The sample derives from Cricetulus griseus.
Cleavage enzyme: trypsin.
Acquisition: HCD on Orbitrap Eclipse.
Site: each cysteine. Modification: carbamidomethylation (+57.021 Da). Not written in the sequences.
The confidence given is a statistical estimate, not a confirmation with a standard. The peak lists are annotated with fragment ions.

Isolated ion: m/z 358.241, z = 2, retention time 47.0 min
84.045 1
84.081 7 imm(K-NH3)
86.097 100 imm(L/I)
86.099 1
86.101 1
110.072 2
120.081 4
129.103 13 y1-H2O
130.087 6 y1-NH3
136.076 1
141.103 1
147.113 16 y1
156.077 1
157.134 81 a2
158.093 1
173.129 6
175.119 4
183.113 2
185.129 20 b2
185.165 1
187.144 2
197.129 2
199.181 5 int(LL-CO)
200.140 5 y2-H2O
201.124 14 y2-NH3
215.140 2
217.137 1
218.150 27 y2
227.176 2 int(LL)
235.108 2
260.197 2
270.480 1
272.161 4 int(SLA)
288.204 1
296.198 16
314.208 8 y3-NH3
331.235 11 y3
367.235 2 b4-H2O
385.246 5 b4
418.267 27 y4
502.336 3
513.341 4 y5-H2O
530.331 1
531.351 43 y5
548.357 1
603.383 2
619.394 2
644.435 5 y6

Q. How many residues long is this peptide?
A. It has 7 residues.

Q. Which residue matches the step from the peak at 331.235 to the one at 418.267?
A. For a gap of 87.032, the match is serine (S), with residue mass 87.032.

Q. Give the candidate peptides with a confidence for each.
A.
#1 ALLSLAK [0.99]

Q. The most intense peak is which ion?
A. That's imm(L/I) at m/z 86.097, in other words the immonium ion of leucine or isoleucine.